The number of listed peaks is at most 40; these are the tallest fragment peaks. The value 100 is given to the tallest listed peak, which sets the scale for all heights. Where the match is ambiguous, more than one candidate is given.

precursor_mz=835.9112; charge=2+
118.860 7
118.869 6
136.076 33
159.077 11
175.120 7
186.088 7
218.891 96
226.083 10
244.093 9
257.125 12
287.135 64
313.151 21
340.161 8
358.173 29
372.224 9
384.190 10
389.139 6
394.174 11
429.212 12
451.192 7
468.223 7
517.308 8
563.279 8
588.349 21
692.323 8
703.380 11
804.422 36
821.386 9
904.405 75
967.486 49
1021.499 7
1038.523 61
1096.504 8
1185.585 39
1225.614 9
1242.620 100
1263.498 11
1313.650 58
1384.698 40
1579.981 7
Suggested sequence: TGQAAGFAYTDANK[Carbamidomethyl]AK
Match confidence: likely
Explained peaks: 136.076 imm Y; 159.077 b2; 186.088 int GQ; 257.125 int GQA; 287.135 b3; 340.161 b4-H2O; 358.173 b4; 429.212 b5; 468.223 b6-H2O; 517.308 y4; 588.349 y5; 703.380 y6; 804.422 y7; 967.486 y8; 1021.499 y9-NH3; 1038.523 y9; 1185.585 y10; 1242.620 y11; 1313.650 y12; 1384.698 y13

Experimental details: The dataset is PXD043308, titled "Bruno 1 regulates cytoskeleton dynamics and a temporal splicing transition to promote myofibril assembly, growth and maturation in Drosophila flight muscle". Source species: Drosophila melanogaster. Sample details: material: flight muscle. Proteins were proteolysed with trypsin. For these measurements the instrument was Q Exactive HF and fragmentation was done by HCD.